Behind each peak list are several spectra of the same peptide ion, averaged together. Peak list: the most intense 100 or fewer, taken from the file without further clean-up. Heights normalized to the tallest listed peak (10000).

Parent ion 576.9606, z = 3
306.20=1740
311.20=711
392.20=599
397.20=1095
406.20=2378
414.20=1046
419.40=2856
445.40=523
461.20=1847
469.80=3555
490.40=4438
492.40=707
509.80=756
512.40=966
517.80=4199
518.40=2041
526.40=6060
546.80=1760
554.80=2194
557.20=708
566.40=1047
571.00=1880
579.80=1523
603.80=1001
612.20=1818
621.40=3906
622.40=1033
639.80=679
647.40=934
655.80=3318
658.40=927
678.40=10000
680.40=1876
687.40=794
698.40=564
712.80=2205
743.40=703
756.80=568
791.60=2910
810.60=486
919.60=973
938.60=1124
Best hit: LYHPNNAQLGMAIMR (prob. 0.99)
Modifications: none
Monoisotopic mass: 1727.8600 Da
Matched intensity: 64%
Bond coverage: 8 of 14
Residues whose order the peaks leave open: L1-H3, P4-A7, M14-R15
Interpreted peaks:
* 306.20 = y2
* 311.20 = y5++
* 414.20 = b3
* 419.40 = y3
* 469.80 = b8++
* 490.40 = y4
* 526.40 = b9++
* 554.80 = b10++
* 571.00 = precursor-H2O+++
* 621.40 = y5
* 622.40 = y5 13C
* 655.80 = b12++
* 658.40 = y12++
* 678.40 = y6
* 712.80 = b13++
* 791.60 = y7
* 810.60 = b7
* 919.60 = y8
* 938.60 = b8

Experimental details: The sample analysed here came from Danio rerio. MS/MS fragmentation: CID. Fragments were measured at unit resolution, so match them within 0.5 m/z.